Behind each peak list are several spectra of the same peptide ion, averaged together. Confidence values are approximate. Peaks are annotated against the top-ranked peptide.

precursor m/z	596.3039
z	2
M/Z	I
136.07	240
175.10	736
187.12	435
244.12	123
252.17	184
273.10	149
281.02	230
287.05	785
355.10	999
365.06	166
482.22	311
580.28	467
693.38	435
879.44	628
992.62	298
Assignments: y1 175.10; y5-H2O++ 281.02; b5-H2O 482.22
Shortlist:
1. EALDALEGAFR	tentative, 60%

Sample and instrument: Organism(s): Zea mays. Which fragmentation method? HCD. Low-resolution MS/MS; allow 0.5 m/z on fragment masses.